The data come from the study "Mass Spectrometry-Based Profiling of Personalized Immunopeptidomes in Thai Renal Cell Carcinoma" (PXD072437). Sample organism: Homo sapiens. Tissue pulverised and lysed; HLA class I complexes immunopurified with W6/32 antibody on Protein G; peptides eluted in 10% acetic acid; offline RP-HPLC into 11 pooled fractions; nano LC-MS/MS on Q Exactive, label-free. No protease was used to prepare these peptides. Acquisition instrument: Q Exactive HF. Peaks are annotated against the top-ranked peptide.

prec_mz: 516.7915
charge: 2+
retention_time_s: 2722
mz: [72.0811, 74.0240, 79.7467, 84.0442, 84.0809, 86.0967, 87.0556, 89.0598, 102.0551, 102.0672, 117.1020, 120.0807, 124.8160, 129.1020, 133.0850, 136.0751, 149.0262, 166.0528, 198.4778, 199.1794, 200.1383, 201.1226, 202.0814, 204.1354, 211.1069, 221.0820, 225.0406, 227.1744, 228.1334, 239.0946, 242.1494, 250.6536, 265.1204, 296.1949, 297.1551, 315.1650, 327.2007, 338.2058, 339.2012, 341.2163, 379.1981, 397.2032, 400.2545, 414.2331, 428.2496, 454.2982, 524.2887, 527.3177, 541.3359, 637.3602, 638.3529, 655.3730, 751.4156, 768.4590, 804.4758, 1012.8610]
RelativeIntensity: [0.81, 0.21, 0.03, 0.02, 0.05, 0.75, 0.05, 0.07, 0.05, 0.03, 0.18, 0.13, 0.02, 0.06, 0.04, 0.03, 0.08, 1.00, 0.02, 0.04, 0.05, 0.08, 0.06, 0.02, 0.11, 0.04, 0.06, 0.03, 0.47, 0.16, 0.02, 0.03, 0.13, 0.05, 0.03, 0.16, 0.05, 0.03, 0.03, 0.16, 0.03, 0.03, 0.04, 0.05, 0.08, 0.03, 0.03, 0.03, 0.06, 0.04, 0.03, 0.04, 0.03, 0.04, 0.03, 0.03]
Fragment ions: 166.05 is y1, 265.12 is y2, 228.13 is b2, 341.22 is b3, 454.30 is b4, 541.34 is b5, 655.37 is b6, 768.46 is b7, 102.06 is y1-CH4SO, 201.12 is y2-CH4SO, 428.25 is y4-CH4SO, 211.11 is b2-NH3, 637.36 is b6-H2O, 638.35 is b6-NH3, 200.14 is a2, 199.18 is int IL-CO, 202.08 is int SN, 227.17 is int IL, 242.15 is int QI, 297.16 is int LSN-H2O, 315.17 is int LSN, 327.20 is int NLV, 414.23 is int SNLV, 72.08 is immonium V, 84.04 is immonium Q-NH3, 86.10 is immonium L/I, 87.06 is immonium N
Shortlist: {"VQILSNLVM[Oxidation]": 0.99}
Modifications: oxidation on M9
Theoretical neutral mass: 1031.5685 Da
Error: -0.1 ppm
Share of listed intensity explained: 73%
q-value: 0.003
Protein's organism: Homo sapiens
Residues whose order the peaks leave open: V1-Q2